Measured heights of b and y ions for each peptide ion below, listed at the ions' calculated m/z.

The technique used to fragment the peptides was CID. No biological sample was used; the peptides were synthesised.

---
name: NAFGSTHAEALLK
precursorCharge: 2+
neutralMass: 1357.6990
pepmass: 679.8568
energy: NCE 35
msms:
- {mz: 260.197, intensity: 0.214, assignment: "y2"}
- {mz: 333.156, intensity: 0.042, assignment: "b3"}
- {mz: 358.162, intensity: 0.046, assignment: "b7^2+"}
- {mz: 373.281, intensity: 0.221, assignment: "y3"}
- {mz: 390.177, intensity: 0.205, assignment: "b4"}
- {mz: 391.232, intensity: 0.094, assignment: "y7^2+"}
- {mz: 393.680, intensity: 0.072, assignment: "b8^2+"}
- {mz: 444.318, intensity: 0.046, assignment: "y4"}
- {mz: 458.201, intensity: 0.092, assignment: "b9^2+"}
- {mz: 477.209, intensity: 0.169, assignment: "b5"}
- {mz: 485.272, intensity: 0.196, assignment: "y9^2+"}
- {mz: 493.720, intensity: 0.148, assignment: "b10^2+"}
- {mz: 513.783, intensity: 0.051, assignment: "y10^2+"}
- {mz: 550.262, intensity: 0.853, assignment: "b11^2+"}
- {mz: 573.361, intensity: 0.138, assignment: "y5"}
- {mz: 578.257, intensity: 0.814, assignment: "b6"}
- {mz: 587.317, intensity: 1.000, assignment: "y11^2+"}
- {mz: 606.804, intensity: 0.192, assignment: "b12^2+"}
- {mz: 622.835, intensity: 0.495, assignment: "y12^2+"}
- {mz: 644.398, intensity: 0.287, assignment: "y6"}
- {mz: 715.316, intensity: 0.030, assignment: "b7"}
- {mz: 781.457, intensity: 0.054, assignment: "y7"}
- {mz: 786.353, intensity: 0.143, assignment: "b8"}
- {mz: 882.504, intensity: 0.063, assignment: "y8"}
- {mz: 915.396, intensity: 0.244, assignment: "b9"}
- {mz: 969.536, intensity: 0.414, assignment: "y9"}
- {mz: 986.433, intensity: 0.562, assignment: "b10"}
- {mz: 1026.558, intensity: 0.064, assignment: "y10"}
- {mz: 1099.517, intensity: 0.725, assignment: "b11"}
- {mz: 1173.626, intensity: 0.096, assignment: "y11"}
- {mz: 1212.601, intensity: 0.690, assignment: "b12"}
- {mz: 1244.663, intensity: 0.003, assignment: "y12"}

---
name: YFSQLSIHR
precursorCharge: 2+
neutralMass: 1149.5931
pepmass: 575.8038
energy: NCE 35
msms:
- {mz: 175.119, intensity: 0.110, assignment: "y1"}
- {mz: 311.139, intensity: 0.274, assignment: "b2"}
- {mz: 312.178, intensity: 0.314, assignment: "y2"}
- {mz: 313.193, intensity: 0.102, assignment: "y5^2+"}
- {mz: 377.222, intensity: 0.052, assignment: "y6^2+"}
- {mz: 398.171, intensity: 0.141, assignment: "b3"}
- {mz: 420.738, intensity: 0.685, assignment: "y7^2+"}
- {mz: 425.262, intensity: 0.298, assignment: "y3"}
- {mz: 488.748, intensity: 0.090, assignment: "b8^2+"}
- {mz: 494.272, intensity: 0.374, assignment: "y8^2+"}
- {mz: 512.294, intensity: 0.759, assignment: "y4"}
- {mz: 526.230, intensity: 0.365, assignment: "b4"}
- {mz: 625.378, intensity: 0.526, assignment: "y5"}
- {mz: 639.314, intensity: 0.121, assignment: "b5"}
- {mz: 726.346, intensity: 0.046, assignment: "b6"}
- {mz: 753.437, intensity: 0.385, assignment: "y6"}
- {mz: 839.430, intensity: 0.077, assignment: "b7"}
- {mz: 840.469, intensity: 1.000, assignment: "y7"}
- {mz: 976.489, intensity: 0.243, assignment: "b8"}
- {mz: 987.537, intensity: 0.042, assignment: "y8"}

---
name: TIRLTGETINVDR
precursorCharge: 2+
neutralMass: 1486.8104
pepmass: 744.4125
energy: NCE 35
msms:
- {mz: 215.139, intensity: 0.011, assignment: "b2"}
- {mz: 290.146, intensity: 0.025, assignment: "y2"}
- {mz: 321.700, intensity: 0.009, assignment: "b6^2+"}
- {mz: 359.198, intensity: 0.007, assignment: "y6^2+"}
- {mz: 371.240, intensity: 0.166, assignment: "b3"}
- {mz: 386.222, intensity: 0.002, assignment: "b7^2+"}
- {mz: 389.214, intensity: 0.040, assignment: "y3"}
- {mz: 452.230, intensity: 0.009, assignment: "y8^2+"}
- {mz: 484.324, intensity: 0.056, assignment: "b4"}
- {mz: 503.257, intensity: 0.074, assignment: "y4"}
- {mz: 550.309, intensity: 0.041, assignment: "b10^2+"}
- {mz: 559.296, intensity: 0.006, assignment: "y10^2+"}
- {mz: 585.372, intensity: 0.064, assignment: "b5"}
- {mz: 599.843, intensity: 0.044, assignment: "b11^2+"}
- {mz: 616.341, intensity: 0.090, assignment: "y5"}
- {mz: 637.347, intensity: 0.110, assignment: "y11^2+"}
- {mz: 642.393, intensity: 0.064, assignment: "b6"}
- {mz: 657.357, intensity: 0.027, assignment: "b12^2+"}
- {mz: 693.889, intensity: 0.060, assignment: "y12^2+"}
- {mz: 717.389, intensity: 0.441, assignment: "y6"}
- {mz: 771.436, intensity: 0.332, assignment: "b7"}
- {mz: 846.432, intensity: 0.058, assignment: "y7"}
- {mz: 872.484, intensity: 0.081, assignment: "b8"}
- {mz: 903.453, intensity: 0.251, assignment: "y8"}
- {mz: 985.568, intensity: 0.115, assignment: "b9"}
- {mz: 1004.501, intensity: 0.353, assignment: "y9"}
- {mz: 1099.611, intensity: 0.155, assignment: "b10"}
- {mz: 1117.585, intensity: 0.368, assignment: "y10"}
- {mz: 1198.679, intensity: 0.078, assignment: "b11"}
- {mz: 1313.706, intensity: 1.000, assignment: "b12"}

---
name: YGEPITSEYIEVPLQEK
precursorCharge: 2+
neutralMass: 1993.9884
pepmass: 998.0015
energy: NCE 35
msms:
- {mz: 350.135, intensity: 0.019, assignment: "b3"}
- {mz: 404.214, intensity: 0.011, assignment: "y3"}
- {mz: 447.187, intensity: 0.006, assignment: "b4"}
- {mz: 478.277, intensity: 0.005, assignment: "y8^2+"}
- {mz: 517.298, intensity: 0.024, assignment: "y4"}
- {mz: 560.271, intensity: 0.045, assignment: "b5"}
- {mz: 614.351, intensity: 1.000, assignment: "y5"}
- {mz: 624.330, intensity: 0.001, assignment: "y10^2+"}
- {mz: 661.319, intensity: 0.044, assignment: "b6"}
- {mz: 713.419, intensity: 0.222, assignment: "y6"}
- {mz: 718.369, intensity: 0.004, assignment: "y12^2+"}
- {mz: 748.351, intensity: 0.030, assignment: "b7"}
- {mz: 823.438, intensity: 0.298, assignment: "y14^2+"}
- {mz: 842.462, intensity: 0.230, assignment: "y7"}
- {mz: 877.394, intensity: 0.095, assignment: "b8"}
- {mz: 887.959, intensity: 0.014, assignment: "y15^2+"}
- {mz: 916.470, intensity: 0.014, assignment: "y16^2+"}
- {mz: 955.546, intensity: 0.147, assignment: "y8"}
- {mz: 1040.457, intensity: 0.072, assignment: "b9"}
- {mz: 1118.609, intensity: 0.193, assignment: "y9"}
- {mz: 1153.541, intensity: 0.116, assignment: "b10"}
- {mz: 1247.652, intensity: 0.081, assignment: "y10"}
- {mz: 1282.584, intensity: 0.103, assignment: "b11"}
- {mz: 1334.684, intensity: 0.126, assignment: "y11"}
- {mz: 1381.652, intensity: 0.434, assignment: "b12"}
- {mz: 1435.731, intensity: 0.134, assignment: "y12"}
- {mz: 1478.705, intensity: 0.012, assignment: "b13"}
- {mz: 1548.816, intensity: 0.013, assignment: "y13"}
- {mz: 1591.789, intensity: 0.012, assignment: "b14"}
- {mz: 1645.868, intensity: 0.034, assignment: "y14"}
- {mz: 1719.848, intensity: 0.021, assignment: "b15"}
- {mz: 1848.890, intensity: 0.009, assignment: "b16"}

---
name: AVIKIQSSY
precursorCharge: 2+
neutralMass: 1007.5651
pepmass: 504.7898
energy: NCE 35
msms:
- {mz: 171.113, intensity: 0.203, assignment: "b2"}
- {mz: 182.081, intensity: 0.287, assignment: "y1"}
- {mz: 269.113, intensity: 0.144, assignment: "y2"}
- {mz: 284.197, intensity: 0.114, assignment: "b3"}
- {mz: 327.221, intensity: 0.013, assignment: "b6^2+"}
- {mz: 356.145, intensity: 0.478, assignment: "y3"}
- {mz: 363.195, intensity: 0.001, assignment: "y6^2+"}
- {mz: 412.292, intensity: 0.082, assignment: "b4"}
- {mz: 414.253, intensity: 0.075, assignment: "b8^2+"}
- {mz: 419.737, intensity: 0.198, assignment: "y7^2+"}
- {mz: 469.271, intensity: 0.008, assignment: "y8^2+"}
- {mz: 484.204, intensity: 0.121, assignment: "y4"}
- {mz: 525.376, intensity: 0.125, assignment: "b5"}
- {mz: 597.288, intensity: 0.155, assignment: "y5"}
- {mz: 653.434, intensity: 0.887, assignment: "b6"}
- {mz: 725.383, intensity: 0.314, assignment: "y6"}
- {mz: 740.466, intensity: 0.229, assignment: "b7"}
- {mz: 827.499, intensity: 0.634, assignment: "b8"}
- {mz: 838.467, intensity: 1.000, assignment: "y7"}
- {mz: 937.535, intensity: 0.002, assignment: "y8"}

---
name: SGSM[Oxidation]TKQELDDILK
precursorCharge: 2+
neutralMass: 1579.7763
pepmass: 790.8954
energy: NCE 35
msms:
- {mz: 232.093, intensity: 0.013, assignment: "b3"}
- {mz: 260.197, intensity: 0.235, assignment: "y2"}
- {mz: 368.668, intensity: 0.002, assignment: "b7^2+"}
- {mz: 373.281, intensity: 0.435, assignment: "y3"}
- {mz: 379.128, intensity: 0.057, assignment: "b4"}
- {mz: 423.234, intensity: 0.030, assignment: "y7^2+"}
- {mz: 433.190, intensity: 0.043, assignment: "b8^2+"}
- {mz: 480.176, intensity: 0.116, assignment: "b5"}
- {mz: 487.264, intensity: 0.025, assignment: "y8^2+"}
- {mz: 488.308, intensity: 1.000, assignment: "y4"}
- {mz: 489.732, intensity: 0.335, assignment: "b9^2+"}
- {mz: 547.245, intensity: 0.053, assignment: "b10^2+"}
- {mz: 551.311, intensity: 0.027, assignment: "y9^2+"}
- {mz: 601.835, intensity: 0.081, assignment: "y10^2+"}
- {mz: 603.335, intensity: 0.437, assignment: "y5"}
- {mz: 604.759, intensity: 0.834, assignment: "b11^2+"}
- {mz: 608.271, intensity: 0.166, assignment: "b6"}
- {mz: 661.301, intensity: 0.213, assignment: "b12^2+"}
- {mz: 675.353, intensity: 0.242, assignment: "y11^2+"}
- {mz: 716.419, intensity: 0.518, assignment: "y6"}
- {mz: 718.869, intensity: 0.323, assignment: "y12^2+"}
- {mz: 736.329, intensity: 0.261, assignment: "b7"}
- {mz: 747.379, intensity: 0.139, assignment: "y13^2+"}
- {mz: 845.461, intensity: 0.419, assignment: "y7"}
- {mz: 865.372, intensity: 0.242, assignment: "b8"}
- {mz: 973.520, intensity: 0.585, assignment: "y8"}
- {mz: 978.456, intensity: 0.323, assignment: "b9"}
- {mz: 1093.483, intensity: 0.877, assignment: "b10"}
- {mz: 1101.615, intensity: 0.329, assignment: "y9"}
- {mz: 1202.663, intensity: 0.319, assignment: "y10"}
- {mz: 1208.510, intensity: 0.680, assignment: "b11"}
- {mz: 1321.594, intensity: 0.417, assignment: "b12"}
- {mz: 1349.698, intensity: 0.016, assignment: "y11"}
- {mz: 1434.678, intensity: 0.318, assignment: "b13"}
- {mz: 1436.730, intensity: 0.012, assignment: "y12"}

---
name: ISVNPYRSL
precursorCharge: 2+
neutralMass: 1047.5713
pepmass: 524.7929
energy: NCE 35
msms:
- {mz: 201.123, intensity: 0.102, assignment: "b2"}
- {mz: 219.134, intensity: 0.054, assignment: "y2"}
- {mz: 300.192, intensity: 0.024, assignment: "b3"}
- {mz: 318.179, intensity: 0.062, assignment: "y5^2+"}
- {mz: 375.201, intensity: 0.103, assignment: "y6^2+"}
- {mz: 375.235, intensity: 0.103, assignment: "y3"}
- {mz: 414.235, intensity: 0.285, assignment: "b4"}
- {mz: 415.730, intensity: 0.084, assignment: "b7^2+"}
- {mz: 424.735, intensity: 0.222, assignment: "y7^2+"}
- {mz: 459.246, intensity: 0.058, assignment: "b8^2+"}
- {mz: 468.251, intensity: 0.033, assignment: "y8^2+"}
- {mz: 511.287, intensity: 0.008, assignment: "b5"}
- {mz: 538.298, intensity: 0.039, assignment: "y4"}
- {mz: 635.351, intensity: 1.000, assignment: "y5"}
- {mz: 674.351, intensity: 0.009, assignment: "b6"}
- {mz: 749.394, intensity: 0.479, assignment: "y6"}
- {mz: 830.452, intensity: 0.083, assignment: "b7"}
- {mz: 848.462, intensity: 0.190, assignment: "y7"}
- {mz: 917.484, intensity: 0.016, assignment: "b8"}
- {mz: 935.495, intensity: 0.081, assignment: "y8"}

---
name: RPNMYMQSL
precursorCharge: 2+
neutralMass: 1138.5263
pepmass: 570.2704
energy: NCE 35
msms:
- {mz: 219.134, intensity: 0.226, assignment: "y2"}
- {mz: 250.126, intensity: 0.001, assignment: "b4^2+"}
- {mz: 254.161, intensity: 0.061, assignment: "b2"}
- {mz: 331.658, intensity: 0.009, assignment: "b5^2+"}
- {mz: 347.193, intensity: 0.068, assignment: "y3"}
- {mz: 368.204, intensity: 0.014, assignment: "b3"}
- {mz: 397.178, intensity: 0.046, assignment: "b6^2+"}
- {mz: 461.207, intensity: 0.231, assignment: "b7^2+"}
- {mz: 478.233, intensity: 0.065, assignment: "y4"}
- {mz: 499.245, intensity: 0.110, assignment: "b4"}
- {mz: 504.723, intensity: 1.000, assignment: "b8^2+"}
- {mz: 641.296, intensity: 0.056, assignment: "y5"}
- {mz: 662.308, intensity: 0.168, assignment: "b5"}
- {mz: 772.337, intensity: 0.009, assignment: "y6"}
- {mz: 793.348, intensity: 0.272, assignment: "b6"}
- {mz: 886.380, intensity: 0.035, assignment: "y7"}
- {mz: 921.407, intensity: 0.564, assignment: "b7"}
- {mz: 983.432, intensity: 0.002, assignment: "y8"}
- {mz: 1008.439, intensity: 0.107, assignment: "b8"}

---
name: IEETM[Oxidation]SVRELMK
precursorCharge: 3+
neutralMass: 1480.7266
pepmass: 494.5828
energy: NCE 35
msms:
- {mz: 147.113, intensity: 0.004, assignment: "y1"}
- {mz: 196.122, intensity: 0.001, assignment: "y3^2+"}
- {mz: 243.134, intensity: 0.182, assignment: "b2"}
- {mz: 278.153, intensity: 0.002, assignment: "y2"}
- {mz: 372.177, intensity: 0.020, assignment: "b3"}
- {mz: 388.228, intensity: 0.003, assignment: "y6^2+"}
- {mz: 391.237, intensity: 0.004, assignment: "y3"}
- {mz: 473.224, intensity: 0.086, assignment: "b4"}
- {mz: 505.262, intensity: 0.034, assignment: "y8^2+"}
- {mz: 520.280, intensity: 0.001, assignment: "y4"}
- {mz: 546.255, intensity: 0.003, assignment: "b9^2+"}
- {mz: 555.786, intensity: 0.114, assignment: "y9^2+"}
- {mz: 602.798, intensity: 0.014, assignment: "b10^2+"}
- {mz: 620.260, intensity: 1.000, assignment: "b5"}
- {mz: 620.307, intensity: 1.000, assignment: "y10^2+"}
- {mz: 668.318, intensity: 0.009, assignment: "b11^2+"}
- {mz: 676.381, intensity: 0.106, assignment: "y5"}
- {mz: 684.828, intensity: 0.751, assignment: "y11^2+"}
- {mz: 707.292, intensity: 0.001, assignment: "b6"}
- {mz: 775.449, intensity: 0.001, assignment: "y6"}
- {mz: 806.360, intensity: 0.001, assignment: "b7"}
- {mz: 862.482, intensity: 0.001, assignment: "y7"}
- {mz: 962.461, intensity: 0.001, assignment: "b8"}
- {mz: 1009.517, intensity: 0.001, assignment: "y8"}
- {mz: 1204.588, intensity: 0.001, assignment: "b10"}

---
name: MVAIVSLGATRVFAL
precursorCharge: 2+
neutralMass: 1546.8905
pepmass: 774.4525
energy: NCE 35
msms:
- {mz: 231.116, intensity: 0.008, assignment: "b2"}
- {mz: 302.153, intensity: 0.027, assignment: "b3"}
- {mz: 350.207, intensity: 0.136, assignment: "y3"}
- {mz: 389.235, intensity: 0.009, assignment: "y7^2+"}
- {mz: 415.237, intensity: 0.056, assignment: "b4"}
- {mz: 449.276, intensity: 0.121, assignment: "y4"}
- {mz: 474.287, intensity: 0.016, assignment: "y9^2+"}
- {mz: 514.306, intensity: 0.092, assignment: "b5"}
- {mz: 550.318, intensity: 0.210, assignment: "b11^2+"}
- {mz: 567.338, intensity: 0.058, assignment: "y11^2+"}
- {mz: 599.852, intensity: 0.472, assignment: "b12^2+"}
- {mz: 601.338, intensity: 0.051, assignment: "b6"}
- {mz: 605.377, intensity: 0.117, assignment: "y5"}
- {mz: 623.880, intensity: 0.190, assignment: "y12^2+"}
- {mz: 659.398, intensity: 0.407, assignment: "y13^2+"}
- {mz: 673.387, intensity: 1.000, assignment: "b13^2+"}
- {mz: 706.425, intensity: 0.112, assignment: "y6"}
- {mz: 708.905, intensity: 0.865, assignment: "b14^2+"}
- {mz: 708.932, intensity: 0.865, assignment: "y14^2+"}
- {mz: 714.422, intensity: 0.089, assignment: "b7"}
- {mz: 777.462, intensity: 0.002, assignment: "y7"}
- {mz: 834.483, intensity: 0.220, assignment: "y8"}
- {mz: 842.480, intensity: 0.055, assignment: "b9"}
- {mz: 943.528, intensity: 0.056, assignment: "b10"}
- {mz: 947.567, intensity: 0.054, assignment: "y9"}
- {mz: 1034.599, intensity: 0.133, assignment: "y10"}
- {mz: 1099.629, intensity: 0.392, assignment: "b11"}
- {mz: 1133.668, intensity: 0.071, assignment: "y11"}
- {mz: 1198.698, intensity: 0.737, assignment: "b12"}
- {mz: 1246.752, intensity: 0.025, assignment: "y12"}
- {mz: 1317.789, intensity: 0.030, assignment: "y13"}
- {mz: 1345.766, intensity: 0.137, assignment: "b13"}
- {mz: 1416.803, intensity: 0.013, assignment: "b14"}
- {mz: 1416.857, intensity: 0.013, assignment: "y14"}

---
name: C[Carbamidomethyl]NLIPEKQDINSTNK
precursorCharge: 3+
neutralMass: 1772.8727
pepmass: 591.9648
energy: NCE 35
msms:
- {mz: 225.121, intensity: 0.011, assignment: "y4^2+"}
- {mz: 261.156, intensity: 0.034, assignment: "y2"}
- {mz: 275.081, intensity: 0.099, assignment: "b2"}
- {mz: 282.143, intensity: 0.001, assignment: "y5^2+"}
- {mz: 362.203, intensity: 0.016, assignment: "y3"}
- {mz: 388.165, intensity: 0.303, assignment: "b3"}
- {mz: 396.198, intensity: 0.023, assignment: "y7^2+"}
- {mz: 428.223, intensity: 0.039, assignment: "b7^2+"}
- {mz: 449.235, intensity: 0.039, assignment: "y4"}
- {mz: 460.228, intensity: 0.065, assignment: "y8^2+"}
- {mz: 492.253, intensity: 0.051, assignment: "b8^2+"}
- {mz: 501.249, intensity: 0.255, assignment: "b4"}
- {mz: 524.275, intensity: 0.112, assignment: "y9^2+"}
- {mz: 549.766, intensity: 0.089, assignment: "b9^2+"}
- {mz: 563.278, intensity: 0.285, assignment: "y5"}
- {mz: 598.302, intensity: 0.061, assignment: "b5"}
- {mz: 606.308, intensity: 0.033, assignment: "b10^2+"}
- {mz: 637.323, intensity: 1.000, assignment: "y11^2+"}
- {mz: 663.330, intensity: 0.027, assignment: "b11^2+"}
- {mz: 676.362, intensity: 0.044, assignment: "y6"}
- {mz: 693.865, intensity: 0.294, assignment: "y12^2+"}
- {mz: 706.846, intensity: 0.035, assignment: "b12^2+"}
- {mz: 727.344, intensity: 0.030, assignment: "b6"}
- {mz: 750.407, intensity: 0.331, assignment: "y13^2+"}
- {mz: 757.369, intensity: 0.042, assignment: "b13^2+"}
- {mz: 791.389, intensity: 0.061, assignment: "y7"}
- {mz: 807.428, intensity: 0.076, assignment: "y14^2+"}
- {mz: 814.391, intensity: 0.036, assignment: "b14^2+"}
- {mz: 855.439, intensity: 0.040, assignment: "b7"}
- {mz: 919.448, intensity: 0.044, assignment: "y8"}
- {mz: 983.498, intensity: 0.015, assignment: "b8"}
- {mz: 1047.543, intensity: 0.010, assignment: "y9"}
- {mz: 1098.525, intensity: 0.007, assignment: "b9"}
- {mz: 1211.609, intensity: 0.002, assignment: "b10"}
- {mz: 1273.638, intensity: 0.002, assignment: "y11"}

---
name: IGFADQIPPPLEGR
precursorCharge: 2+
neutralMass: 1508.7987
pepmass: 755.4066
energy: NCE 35
msms:
- {mz: 232.140, intensity: 0.007, assignment: "y2"}
- {mz: 318.181, intensity: 0.001, assignment: "b3"}
- {mz: 361.183, intensity: 0.009, assignment: "y3"}
- {mz: 383.216, intensity: 0.002, assignment: "y7^2+"}
- {mz: 389.218, intensity: 0.006, assignment: "b4"}
- {mz: 474.267, intensity: 0.003, assignment: "y4"}
- {mz: 504.245, intensity: 0.028, assignment: "b5"}
- {mz: 571.320, intensity: 0.023, assignment: "y5"}
- {mz: 596.820, intensity: 0.006, assignment: "y11^2+"}
- {mz: 632.304, intensity: 0.048, assignment: "b6"}
- {mz: 668.373, intensity: 0.046, assignment: "y6"}
- {mz: 670.354, intensity: 0.004, assignment: "y12^2+"}
- {mz: 745.388, intensity: 0.358, assignment: "b7"}
- {mz: 765.425, intensity: 1.000, assignment: "y7"}
- {mz: 842.441, intensity: 0.026, assignment: "b8"}
- {mz: 878.509, intensity: 0.058, assignment: "y8"}
- {mz: 939.493, intensity: 0.007, assignment: "b9"}
- {mz: 1006.568, intensity: 0.026, assignment: "y9"}
- {mz: 1036.546, intensity: 0.001, assignment: "b10"}
- {mz: 1121.595, intensity: 0.021, assignment: "y10"}
- {mz: 1149.630, intensity: 0.006, assignment: "b11"}
- {mz: 1192.632, intensity: 0.005, assignment: "y11"}
- {mz: 1278.673, intensity: 0.016, assignment: "b12"}
- {mz: 1335.694, intensity: 0.004, assignment: "b13"}
- {mz: 1339.700, intensity: 0.001, assignment: "y12"}

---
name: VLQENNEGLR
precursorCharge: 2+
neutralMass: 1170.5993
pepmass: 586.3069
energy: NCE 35
msms:
- {mz: 175.119, intensity: 0.055, assignment: "y1"}
- {mz: 213.160, intensity: 0.121, assignment: "b2"}
- {mz: 288.203, intensity: 0.038, assignment: "y2"}
- {mz: 294.659, intensity: 0.002, assignment: "y5^2+"}
- {mz: 341.218, intensity: 0.156, assignment: "b3"}
- {mz: 345.224, intensity: 0.206, assignment: "y3"}
- {mz: 351.680, intensity: 0.015, assignment: "y6^2+"}
- {mz: 416.201, intensity: 0.006, assignment: "y7^2+"}
- {mz: 470.261, intensity: 0.107, assignment: "b4"}
- {mz: 474.267, intensity: 0.130, assignment: "y4"}
- {mz: 480.231, intensity: 1.000, assignment: "y8^2+"}
- {mz: 536.773, intensity: 0.190, assignment: "y9^2+"}
- {mz: 698.347, intensity: 0.041, assignment: "b6"}
- {mz: 702.353, intensity: 0.326, assignment: "y6"}
- {mz: 827.389, intensity: 0.053, assignment: "b7"}
- {mz: 831.396, intensity: 0.594, assignment: "y7"}
- {mz: 884.411, intensity: 0.009, assignment: "b8"}
- {mz: 959.454, intensity: 0.475, assignment: "y8"}
- {mz: 997.495, intensity: 0.066, assignment: "b9"}
- {mz: 1072.538, intensity: 0.006, assignment: "y9"}

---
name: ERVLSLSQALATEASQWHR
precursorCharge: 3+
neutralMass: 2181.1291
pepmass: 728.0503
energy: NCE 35
msms:
- {mz: 249.632, intensity: 0.004, assignment: "y3^2+"}
- {mz: 249.655, intensity: 0.004, assignment: "b4^2+"}
- {mz: 286.151, intensity: 0.048, assignment: "b2"}
- {mz: 312.178, intensity: 0.270, assignment: "y2"}
- {mz: 349.713, intensity: 0.024, assignment: "b6^2+"}
- {mz: 357.178, intensity: 0.083, assignment: "y5^2+"}
- {mz: 385.219, intensity: 0.065, assignment: "b3"}
- {mz: 392.696, intensity: 0.211, assignment: "y6^2+"}
- {mz: 393.229, intensity: 0.211, assignment: "b7^2+"}
- {mz: 457.217, intensity: 0.168, assignment: "y7^2+"}
- {mz: 457.259, intensity: 0.168, assignment: "b8^2+"}
- {mz: 492.777, intensity: 0.336, assignment: "b9^2+"}
- {mz: 498.257, intensity: 0.708, assignment: "y3"}
- {mz: 498.303, intensity: 0.708, assignment: "b4"}
- {mz: 507.741, intensity: 0.271, assignment: "y8^2+"}
- {mz: 543.260, intensity: 0.239, assignment: "y9^2+"}
- {mz: 549.319, intensity: 0.228, assignment: "b10^2+"}
- {mz: 584.838, intensity: 0.146, assignment: "b11^2+"}
- {mz: 585.336, intensity: 0.127, assignment: "b5"}
- {mz: 599.802, intensity: 0.149, assignment: "y10^2+"}
- {mz: 626.316, intensity: 0.460, assignment: "y4"}
- {mz: 635.320, intensity: 0.253, assignment: "y11^2+"}
- {mz: 635.362, intensity: 0.253, assignment: "b12^2+"}
- {mz: 698.420, intensity: 0.289, assignment: "b6"}
- {mz: 699.350, intensity: 0.231, assignment: "y12^2+"}
- {mz: 699.883, intensity: 0.231, assignment: "b13^2+"}
- {mz: 713.348, intensity: 0.934, assignment: "y5"}
- {mz: 735.402, intensity: 0.042, assignment: "b14^2+"}
- {mz: 742.866, intensity: 0.028, assignment: "y13^2+"}
- {mz: 778.918, intensity: 0.037, assignment: "b15^2+"}
- {mz: 784.385, intensity: 0.917, assignment: "y6"}
- {mz: 785.452, intensity: 0.578, assignment: "b7"}
- {mz: 799.408, intensity: 0.079, assignment: "y14^2+"}
- {mz: 842.924, intensity: 0.079, assignment: "y15^2+"}
- {mz: 842.947, intensity: 0.079, assignment: "b16^2+"}
- {mz: 899.466, intensity: 0.082, assignment: "y16^2+"}
- {mz: 913.427, intensity: 0.873, assignment: "y7"}
- {mz: 913.510, intensity: 0.873, assignment: "b8"}
- {mz: 935.987, intensity: 0.159, assignment: "b17^2+"}
- {mz: 949.000, intensity: 0.064, assignment: "y17^2+"}
- {mz: 984.547, intensity: 0.780, assignment: "b9"}
- {mz: 1004.516, intensity: 0.600, assignment: "b18^2+"}
- {mz: 1014.475, intensity: 1.000, assignment: "y8"}
- {mz: 1027.051, intensity: 0.010, assignment: "y18^2+"}
- {mz: 1085.512, intensity: 0.624, assignment: "y9"}
- {mz: 1097.631, intensity: 0.367, assignment: "b10"}
- {mz: 1168.668, intensity: 0.296, assignment: "b11"}
- {mz: 1198.596, intensity: 0.146, assignment: "y10"}
- {mz: 1269.633, intensity: 0.097, assignment: "y11"}
- {mz: 1269.716, intensity: 0.097, assignment: "b12"}
- {mz: 1398.759, intensity: 0.085, assignment: "b13"}
- {mz: 1469.796, intensity: 0.012, assignment: "b14"}
- {mz: 1484.724, intensity: 0.002, assignment: "y13"}
- {mz: 1556.828, intensity: 0.013, assignment: "b15"}
- {mz: 1684.840, intensity: 0.006, assignment: "y15"}
- {mz: 1684.886, intensity: 0.006, assignment: "b16"}
- {mz: 1870.966, intensity: 0.009, assignment: "b17"}